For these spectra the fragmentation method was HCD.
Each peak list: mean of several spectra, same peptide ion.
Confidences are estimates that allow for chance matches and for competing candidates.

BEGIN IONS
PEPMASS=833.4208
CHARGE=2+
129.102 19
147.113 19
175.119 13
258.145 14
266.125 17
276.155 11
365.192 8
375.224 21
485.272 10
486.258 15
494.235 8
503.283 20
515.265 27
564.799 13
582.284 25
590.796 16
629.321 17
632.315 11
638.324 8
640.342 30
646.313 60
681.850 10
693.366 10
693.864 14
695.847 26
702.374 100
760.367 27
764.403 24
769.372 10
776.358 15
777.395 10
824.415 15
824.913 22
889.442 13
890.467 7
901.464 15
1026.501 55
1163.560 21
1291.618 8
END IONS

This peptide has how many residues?
It has 13 residues.

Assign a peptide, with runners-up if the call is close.
FDLRDELHHQVEK
P(correct): 99%
Competing matches: -

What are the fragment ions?
| m/z | ion |
|---|---|
| 147.113 | y1+ |
| 276.155 | y2+ |
| 375.224 | y3+ |
| 503.283 | y4+ |
| 640.342 | y5+ |
| 777.395 | y6+ |
| 702.374 | y11++ |
| 776.358 | b6+ |
| 889.442 | b7+ |
| 1026.501 | b8+ |
| 1163.560 | b9+ |
| 582.284 | b9++ |
| 1291.618 | b10+ |
| 646.313 | b10++ |
| 695.847 | b11++ |
| 760.367 | b12++ |
| 129.102 | y1-H2O+ |
| 258.145 | y2-H2O+ |
| 485.272 | y4-H2O+ |
| 486.258 | y4-NH3+ |
| 693.366 | y11-H2O++ |
| 693.864 | y11-NH3++ |
| 515.265 | b4-NH3+ |
| 824.415 | prec-H2O++ |
| 824.913 | prec-NH3++ |
| 266.125 | int HQ |
| 365.192 | int HQV |
| 494.235 | int HQVE |

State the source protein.
Succinate semialdehyde dehydrogenase [NAD(P)+] Sad (sad, P76149), residues 313 to 325.

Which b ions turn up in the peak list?
b6, b7, b8, b9, b10, b11 and b12.